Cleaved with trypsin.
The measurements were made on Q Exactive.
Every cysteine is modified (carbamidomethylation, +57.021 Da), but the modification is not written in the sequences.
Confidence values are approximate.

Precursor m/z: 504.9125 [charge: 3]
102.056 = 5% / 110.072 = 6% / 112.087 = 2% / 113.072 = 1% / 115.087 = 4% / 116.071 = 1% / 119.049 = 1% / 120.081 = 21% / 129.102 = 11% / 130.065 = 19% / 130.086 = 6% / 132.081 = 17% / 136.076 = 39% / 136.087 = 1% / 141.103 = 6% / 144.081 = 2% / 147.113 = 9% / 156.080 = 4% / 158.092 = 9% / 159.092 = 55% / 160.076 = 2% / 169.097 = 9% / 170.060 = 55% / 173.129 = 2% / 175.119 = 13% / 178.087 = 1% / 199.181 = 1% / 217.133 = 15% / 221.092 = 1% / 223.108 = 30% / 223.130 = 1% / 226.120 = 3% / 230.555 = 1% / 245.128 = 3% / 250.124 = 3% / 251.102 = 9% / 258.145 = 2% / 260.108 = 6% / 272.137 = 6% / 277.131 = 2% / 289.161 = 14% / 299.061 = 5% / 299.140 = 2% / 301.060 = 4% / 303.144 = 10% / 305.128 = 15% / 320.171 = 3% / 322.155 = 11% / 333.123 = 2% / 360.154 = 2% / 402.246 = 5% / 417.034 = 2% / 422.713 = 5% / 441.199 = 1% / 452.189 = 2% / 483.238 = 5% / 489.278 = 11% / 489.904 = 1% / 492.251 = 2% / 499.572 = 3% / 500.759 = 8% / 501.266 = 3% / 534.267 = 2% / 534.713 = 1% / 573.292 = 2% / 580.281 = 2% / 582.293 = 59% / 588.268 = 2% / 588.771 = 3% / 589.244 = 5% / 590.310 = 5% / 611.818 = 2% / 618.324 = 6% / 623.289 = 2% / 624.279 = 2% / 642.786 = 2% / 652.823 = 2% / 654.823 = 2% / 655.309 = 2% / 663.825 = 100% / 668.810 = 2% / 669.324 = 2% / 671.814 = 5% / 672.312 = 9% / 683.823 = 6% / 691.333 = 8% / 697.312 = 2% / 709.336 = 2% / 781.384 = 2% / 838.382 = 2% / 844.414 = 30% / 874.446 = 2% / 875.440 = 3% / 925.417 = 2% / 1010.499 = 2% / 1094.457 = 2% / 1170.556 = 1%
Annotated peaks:
ion	m/z
y11²⁺	663.825
y10²⁺	582.293
immonium W	159.092
immonium Y	136.076
y8	844.414
y3	289.161
y1	175.119
a2	322.155
y5	489.278
y1-NH3	158.092
y9²⁺	500.759
y6	618.324
y3-NH3	272.137
y4	402.246
y8²⁺	422.713
immonium E	102.056
int YYR	483.238
int YR	320.171
immonium R-NH3	112.087
b4	669.324
y11-NH3²⁺	655.309
int SIG	258.145
y11-H2O²⁺	654.823
b8-NH3	1094.457
y10-H2O²⁺	573.292
y9-NH3²⁺	492.251
Interpretation: WYYRPEESIGGR (fairly confident, 95%); or WYYRPEESLGGR (doubtful, 5%)
PTMs: none | Elemental formula: C69H97N19O20 | Calculated mass: 1511.7157 Da | Precursor mass error: -0.0 ppm | Matched intensity: 51% | Cleavages seen: 9 of 11 | Neutral mass: 1511.716 Da